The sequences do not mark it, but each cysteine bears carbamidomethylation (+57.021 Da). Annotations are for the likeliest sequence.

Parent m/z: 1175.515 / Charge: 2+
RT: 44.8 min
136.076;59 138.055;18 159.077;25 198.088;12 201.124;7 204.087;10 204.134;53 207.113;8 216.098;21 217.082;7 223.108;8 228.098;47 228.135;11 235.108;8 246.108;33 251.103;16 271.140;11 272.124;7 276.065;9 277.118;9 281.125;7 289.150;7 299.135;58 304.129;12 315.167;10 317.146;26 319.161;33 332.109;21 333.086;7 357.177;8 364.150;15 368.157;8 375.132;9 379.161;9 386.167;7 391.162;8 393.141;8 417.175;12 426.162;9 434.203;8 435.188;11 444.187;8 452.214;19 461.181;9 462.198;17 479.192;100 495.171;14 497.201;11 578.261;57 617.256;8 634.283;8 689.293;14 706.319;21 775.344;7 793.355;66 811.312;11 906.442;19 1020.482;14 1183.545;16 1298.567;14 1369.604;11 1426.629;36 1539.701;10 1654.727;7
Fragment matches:
m/z 204.134: y2 +GK
m/z 319.161: y3 +D
m/z 479.192: y4 +C
m/z 578.261: y5 +V
m/z 706.319: y6 +Q
m/z 793.355: y7 +S
m/z 906.442: y8 +L
m/z 1020.482: y9 +N
m/z 1183.545: y10 +Y
m/z 1298.567: y11 +D
m/z 1369.604: y12 +A
m/z 1426.629: y13 +G
m/z 1539.701: y14 +L
m/z 1654.727: y15 +D
m/z 159.077: b2 +TG
m/z 246.108: b3 +S
m/z 317.146: b4 +A
m/z 811.312: b8
m/z 461.181: y4-H2O
m/z 689.293: y6-NH3
m/z 775.344: y7-H2O
m/z 228.098: b3-H2O
m/z 299.135: b4-H2O
m/z 462.198: b5-H2O
m/z 289.150: a4
m/z 198.088: int SQ-H2O
m/z 201.124: int LS
m/z 207.113: int AY-CO
m/z 216.098: int SQ
m/z 217.082: int SE
m/z 223.108: int YS-CO
m/z 228.135: int NL
m/z 235.108: int AY
m/z 251.103: int YS
m/z 276.065: int CD
m/z 315.167: int NLS
m/z 332.109: int SED
m/z 333.086: int CDG
m/z 357.177: int DLGA
m/z 375.132: int VCD
m/z 379.161: int GSAY
m/z 393.141: int DYN
m/z 495.171: int YSED
m/z 136.076: immonium Y
Likeliest peptide: TGSAYSEDLGADYNLSQVCDGK
Reliability: 0.99
Chemical formula: C97H148N26O40S | Calculated mass: 2349.0067 Da | Backbone bonds with an ion: 17 of 21 | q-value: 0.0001 | Protein: Fatty acid synthase (FASN, F7DDN1) | Position in protein: 2533-2554 | Organism: Equus caballus | Measured neutral mass: 2349.015 Da

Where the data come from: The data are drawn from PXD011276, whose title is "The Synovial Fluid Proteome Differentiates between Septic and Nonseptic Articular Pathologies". The sample is from Equus caballus. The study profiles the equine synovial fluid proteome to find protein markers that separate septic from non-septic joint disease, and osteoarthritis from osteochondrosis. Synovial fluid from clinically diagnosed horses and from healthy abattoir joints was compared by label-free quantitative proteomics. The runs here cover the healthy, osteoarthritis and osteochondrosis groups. Sample details: material: synovial fluid; health: healthy; collection: post mortem, abattoir; extract: ProteoMiner low-abundance protein enrichment, on-bead tryptic digest. The protein sample was treated with trypsin for digestion. The measurements were made on Q Exactive.